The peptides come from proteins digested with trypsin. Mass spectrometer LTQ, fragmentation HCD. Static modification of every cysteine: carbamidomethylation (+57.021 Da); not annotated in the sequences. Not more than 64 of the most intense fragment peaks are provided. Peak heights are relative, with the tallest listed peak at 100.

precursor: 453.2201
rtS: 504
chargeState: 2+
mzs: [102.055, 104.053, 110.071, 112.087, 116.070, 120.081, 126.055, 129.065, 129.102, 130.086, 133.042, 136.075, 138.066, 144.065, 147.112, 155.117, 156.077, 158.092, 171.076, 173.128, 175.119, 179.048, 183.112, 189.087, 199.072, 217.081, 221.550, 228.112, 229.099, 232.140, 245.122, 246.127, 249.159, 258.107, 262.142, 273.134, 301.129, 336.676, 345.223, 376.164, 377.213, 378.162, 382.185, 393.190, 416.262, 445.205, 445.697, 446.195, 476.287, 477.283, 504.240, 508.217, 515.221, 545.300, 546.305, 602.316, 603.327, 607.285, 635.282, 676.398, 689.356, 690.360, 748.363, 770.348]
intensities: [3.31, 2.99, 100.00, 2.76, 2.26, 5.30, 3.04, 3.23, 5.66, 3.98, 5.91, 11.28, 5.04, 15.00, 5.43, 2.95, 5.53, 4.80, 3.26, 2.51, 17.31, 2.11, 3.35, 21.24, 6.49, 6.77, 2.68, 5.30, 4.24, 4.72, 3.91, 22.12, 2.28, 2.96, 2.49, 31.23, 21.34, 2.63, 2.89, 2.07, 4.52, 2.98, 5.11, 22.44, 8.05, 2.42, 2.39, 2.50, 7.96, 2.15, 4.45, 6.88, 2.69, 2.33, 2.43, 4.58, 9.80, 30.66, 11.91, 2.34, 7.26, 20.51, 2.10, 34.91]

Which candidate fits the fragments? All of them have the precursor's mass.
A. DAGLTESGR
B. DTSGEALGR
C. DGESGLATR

B fits best. Ion matches (b and y): 2 for A, 8 for B and 1 for C.

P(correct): 0.99
Assignments:
m/z 175.119: y1+ +R
m/z 232.140: y2+ +G
m/z 345.223: y3+ +L
m/z 416.262: y4+ +A
m/z 545.300: y5+ +E
m/z 602.316: y6+ +G
m/z 689.356: y7+ +S
m/z 217.081: b2+ +DT
m/z 158.092: y1-NH3+
m/z 199.072: b2-H2O+
m/z 189.087: a2+
m/z 102.055: imm. E
m/z 112.087: imm. R-NH3